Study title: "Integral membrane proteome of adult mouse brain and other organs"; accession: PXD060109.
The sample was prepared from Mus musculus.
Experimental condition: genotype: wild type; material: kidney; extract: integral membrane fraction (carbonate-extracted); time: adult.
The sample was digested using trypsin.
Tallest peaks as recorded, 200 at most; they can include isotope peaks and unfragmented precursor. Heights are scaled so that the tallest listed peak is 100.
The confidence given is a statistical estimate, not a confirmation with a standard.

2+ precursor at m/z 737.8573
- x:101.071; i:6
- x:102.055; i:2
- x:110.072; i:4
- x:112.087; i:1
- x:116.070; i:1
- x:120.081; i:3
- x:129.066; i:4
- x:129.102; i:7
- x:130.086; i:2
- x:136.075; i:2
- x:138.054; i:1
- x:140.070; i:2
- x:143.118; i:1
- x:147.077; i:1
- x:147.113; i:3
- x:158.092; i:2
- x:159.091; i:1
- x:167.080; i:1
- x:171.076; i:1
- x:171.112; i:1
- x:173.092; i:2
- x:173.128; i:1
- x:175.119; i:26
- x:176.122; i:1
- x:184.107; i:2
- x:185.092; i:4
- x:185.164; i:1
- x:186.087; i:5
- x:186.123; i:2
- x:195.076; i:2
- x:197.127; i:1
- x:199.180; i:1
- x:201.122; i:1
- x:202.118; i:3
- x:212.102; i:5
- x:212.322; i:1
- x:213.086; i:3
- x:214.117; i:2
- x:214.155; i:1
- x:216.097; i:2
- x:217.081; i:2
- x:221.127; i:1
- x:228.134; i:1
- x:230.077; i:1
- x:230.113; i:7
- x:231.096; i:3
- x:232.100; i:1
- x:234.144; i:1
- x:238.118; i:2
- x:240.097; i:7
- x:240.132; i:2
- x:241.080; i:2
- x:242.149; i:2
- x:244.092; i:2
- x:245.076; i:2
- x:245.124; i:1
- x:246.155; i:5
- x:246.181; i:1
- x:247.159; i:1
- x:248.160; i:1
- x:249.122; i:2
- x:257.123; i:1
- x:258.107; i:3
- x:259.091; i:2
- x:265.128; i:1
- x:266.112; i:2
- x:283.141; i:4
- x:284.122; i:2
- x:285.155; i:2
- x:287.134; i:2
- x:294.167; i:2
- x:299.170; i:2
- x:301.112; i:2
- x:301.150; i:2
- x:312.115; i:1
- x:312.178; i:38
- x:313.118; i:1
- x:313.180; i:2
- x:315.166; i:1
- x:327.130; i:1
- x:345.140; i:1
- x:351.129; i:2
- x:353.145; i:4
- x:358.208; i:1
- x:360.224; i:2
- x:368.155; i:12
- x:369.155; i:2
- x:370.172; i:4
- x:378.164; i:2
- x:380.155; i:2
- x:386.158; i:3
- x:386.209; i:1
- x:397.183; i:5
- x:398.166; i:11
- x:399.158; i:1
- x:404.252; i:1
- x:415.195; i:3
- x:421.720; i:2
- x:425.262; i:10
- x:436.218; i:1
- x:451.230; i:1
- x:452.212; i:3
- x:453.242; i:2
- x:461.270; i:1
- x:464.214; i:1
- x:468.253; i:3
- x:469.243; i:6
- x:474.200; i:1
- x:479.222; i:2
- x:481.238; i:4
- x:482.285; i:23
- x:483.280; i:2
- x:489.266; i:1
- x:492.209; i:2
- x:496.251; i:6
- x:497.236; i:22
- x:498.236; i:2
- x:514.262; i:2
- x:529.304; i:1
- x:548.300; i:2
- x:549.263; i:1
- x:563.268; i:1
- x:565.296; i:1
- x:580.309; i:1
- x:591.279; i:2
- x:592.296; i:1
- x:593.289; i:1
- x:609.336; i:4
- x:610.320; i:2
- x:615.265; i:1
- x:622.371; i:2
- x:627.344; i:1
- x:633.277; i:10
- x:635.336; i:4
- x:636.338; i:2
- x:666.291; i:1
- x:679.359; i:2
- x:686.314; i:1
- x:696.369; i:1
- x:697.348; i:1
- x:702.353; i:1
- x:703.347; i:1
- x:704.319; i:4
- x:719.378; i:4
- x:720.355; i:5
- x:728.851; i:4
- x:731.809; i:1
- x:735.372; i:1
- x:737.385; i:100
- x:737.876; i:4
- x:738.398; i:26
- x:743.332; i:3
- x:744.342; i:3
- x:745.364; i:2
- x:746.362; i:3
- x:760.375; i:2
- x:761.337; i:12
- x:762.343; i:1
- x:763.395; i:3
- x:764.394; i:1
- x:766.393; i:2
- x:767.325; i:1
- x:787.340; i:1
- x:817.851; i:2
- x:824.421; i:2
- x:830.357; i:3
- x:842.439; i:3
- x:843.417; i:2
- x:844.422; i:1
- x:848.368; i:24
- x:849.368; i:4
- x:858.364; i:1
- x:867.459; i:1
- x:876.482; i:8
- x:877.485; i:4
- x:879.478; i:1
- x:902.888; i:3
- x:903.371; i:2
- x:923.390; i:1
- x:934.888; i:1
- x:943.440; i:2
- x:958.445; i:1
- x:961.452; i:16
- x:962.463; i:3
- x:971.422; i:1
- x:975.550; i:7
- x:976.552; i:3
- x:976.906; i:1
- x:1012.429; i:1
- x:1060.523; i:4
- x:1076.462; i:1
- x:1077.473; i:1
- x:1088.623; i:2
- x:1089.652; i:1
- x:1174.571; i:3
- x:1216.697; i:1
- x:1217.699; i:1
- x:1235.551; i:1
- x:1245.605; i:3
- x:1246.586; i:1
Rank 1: QTANVLSGAC(+47.98)GLHR
Confidence in the match: 90%
Modified residues: trioxidation on C10 | Formula: C58H99N21O22S | Calculated mass: 1473.6994 Da | Matched intensity: 45% | Bond coverage: 12 of 13 | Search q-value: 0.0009 | Protein match: Acyl-coenzyme A synthetase ACSM2, mitochondrial (Acsm2, Q8K0L3) | Location: 92-105 | Protein's organism: Mus musculus | Observed mass: 1473.700 Da | Residues whose order the peaks leave open: Q1-T2
Marked peaks: 175.119: y1, 312.178: y2, 425.262: y3, 482.285: y4, 633.277: y5, 704.319: y6, 761.337: y7, 848.368: y8, 961.452: y9, 1060.523: y10, 1174.571: y11, 1245.605: y12, 230.113: b2, 301.150: b3, 415.195: b4, 514.262: b5, 627.344: b6, 842.439: b9, 158.092: y1-NH3, 294.167: y2-H2O, 830.357: y8-H2O, 943.440: y9-H2O, 212.102: b2-H2O, 213.086: b2-NH3, 283.141: b3-H2O, 284.122: b3-NH3, 397.183: b4-H2O, 398.166: b4-NH3, 496.251: b5-H2O, 497.236: b5-NH3, 609.336: b6-H2O, 610.320: b6-NH3, 696.369: b7-H2O, 697.348: b7-NH3, 824.421: b9-H2O, 101.071: a1, 202.118: a2, 728.851: precursor-H2O++, 129.066: internal GA, 143.118: internal GL-CO, 171.112: internal GL, 173.092: internal TA, 173.128: internal LS-CO, 186.087: internal AN, 186.123: internal NV-CO, 201.122: internal LS, 214.117: internal NV, 216.097: internal SGA, 285.155: internal ANV, 287.134: internal TAN, 110.072: immonium H, 112.087: immonium R-NH3, 176.122: y1 iso1, 313.180: y2 iso1, 498.236: b5-NH3 iso1, 762.343: y7 iso1, 849.368: y8 iso1, 962.463: y9 iso1